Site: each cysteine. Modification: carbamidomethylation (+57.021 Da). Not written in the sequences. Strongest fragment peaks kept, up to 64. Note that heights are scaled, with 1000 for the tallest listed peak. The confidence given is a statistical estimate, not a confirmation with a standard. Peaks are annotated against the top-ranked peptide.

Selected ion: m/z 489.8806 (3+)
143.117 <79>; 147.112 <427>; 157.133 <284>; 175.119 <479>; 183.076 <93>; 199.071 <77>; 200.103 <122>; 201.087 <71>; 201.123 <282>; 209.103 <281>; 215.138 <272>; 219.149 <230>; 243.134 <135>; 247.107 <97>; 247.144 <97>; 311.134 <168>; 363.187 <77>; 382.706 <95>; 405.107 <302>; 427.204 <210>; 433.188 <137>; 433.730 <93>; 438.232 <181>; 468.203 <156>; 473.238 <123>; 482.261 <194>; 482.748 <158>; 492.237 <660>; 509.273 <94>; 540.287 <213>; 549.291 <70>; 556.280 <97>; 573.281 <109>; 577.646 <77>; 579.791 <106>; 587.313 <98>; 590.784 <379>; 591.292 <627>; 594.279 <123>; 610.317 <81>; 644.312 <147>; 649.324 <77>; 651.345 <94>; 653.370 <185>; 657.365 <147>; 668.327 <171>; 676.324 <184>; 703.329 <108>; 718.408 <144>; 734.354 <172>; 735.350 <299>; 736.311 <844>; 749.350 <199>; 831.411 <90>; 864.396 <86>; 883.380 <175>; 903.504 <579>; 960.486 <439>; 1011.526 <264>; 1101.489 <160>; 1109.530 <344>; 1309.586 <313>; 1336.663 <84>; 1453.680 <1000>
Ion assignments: y1 (147.112) | y3 (363.187) | b3 (405.107) | y4-H2O (473.238) | y6-NH3 (703.329)
Possible identities:
  CEDLETQTQSEK	85%
  something unlisted	15%
Chemical formula: C57H94N16O27S
Mass error: +0.3 ppm
Backbone bonds with an ion: 3 of 11
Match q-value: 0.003
Protein: Podocalyxin (PODXL, O00592)
Position in protein: 344-355
Organism: Homo sapiens

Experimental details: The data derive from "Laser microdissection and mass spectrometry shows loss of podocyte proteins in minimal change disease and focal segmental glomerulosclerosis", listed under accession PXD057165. This one is from Homo sapiens. Experimental condition: material: kidney glomeruli (laser-microdissected, FFPE biopsy); clinical group: membranous nephropathy. Proteins were subjected to digestion with trypsin. The experiment used Q Exactive as its mass spectrometer.